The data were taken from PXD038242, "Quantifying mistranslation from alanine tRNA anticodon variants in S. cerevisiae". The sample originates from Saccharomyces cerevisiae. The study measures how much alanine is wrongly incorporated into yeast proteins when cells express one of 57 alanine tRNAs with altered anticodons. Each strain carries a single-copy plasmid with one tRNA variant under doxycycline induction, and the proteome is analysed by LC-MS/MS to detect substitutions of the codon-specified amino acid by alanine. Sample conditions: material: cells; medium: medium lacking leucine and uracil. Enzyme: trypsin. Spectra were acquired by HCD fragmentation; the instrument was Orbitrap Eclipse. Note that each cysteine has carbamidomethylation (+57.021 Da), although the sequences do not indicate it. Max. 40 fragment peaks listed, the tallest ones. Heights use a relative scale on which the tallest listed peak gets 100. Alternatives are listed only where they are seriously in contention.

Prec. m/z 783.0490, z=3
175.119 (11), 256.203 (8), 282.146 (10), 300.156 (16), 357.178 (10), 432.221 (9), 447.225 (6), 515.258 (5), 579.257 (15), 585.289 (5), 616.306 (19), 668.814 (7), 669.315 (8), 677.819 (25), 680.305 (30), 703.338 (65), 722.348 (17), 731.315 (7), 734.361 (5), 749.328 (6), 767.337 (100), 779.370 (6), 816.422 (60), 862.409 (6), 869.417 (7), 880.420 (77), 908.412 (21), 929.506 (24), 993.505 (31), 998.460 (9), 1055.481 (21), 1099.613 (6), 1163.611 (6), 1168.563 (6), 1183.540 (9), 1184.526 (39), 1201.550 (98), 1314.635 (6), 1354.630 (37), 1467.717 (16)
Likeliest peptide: GEK(+42.01)EVHGEFEK(+42.01)LLSTM(+15.99)QER [highly likely, 85%]; alternatively anything else [less likely, 15%]
Mods: acetylation on K3, acetylation on K11 and oxidation on M16
Elemental formula: C100H159N27O36S
Theoretical neutral mass: 2346.1162 Da
Error: +3.8 ppm
Protein match: V-type proton ATPase catalytic subunit A (VMA1, P17255)
Protein's organism: Saccharomyces cerevisiae
Measured neutral mass: 2346.125 Da
Ion assignments: 175.119 = y1; 432.221 = y3; 579.257 = y4; 680.305 = y5; 767.337 = y6; 880.420 = y7; 993.505 = y8; 1163.611 = y9; 357.178 = b3; 585.289 = b5; 722.348 = b6; 779.370 = b7; 908.412 = b8; 1055.481 = b9; 1184.526 = b10; 1354.630 = b11; 677.819 = b11^2; 1467.717 = b12; 734.361 = b12^2; 515.258 = y4-64; 616.306 = y5-64; 703.338 = y6-64; 749.328 = y6-18; 816.422 = y7-64; 862.409 = y7-18; 929.506 = y8-64; 1099.613 = y9-64; 668.814 = b11-18^2; 282.146 = int(EK(+42.01)-18); 300.156 = int(EK(+42.01)); 447.225 = int(FEK(+42.01)); 669.315 = b11-18^2 M+1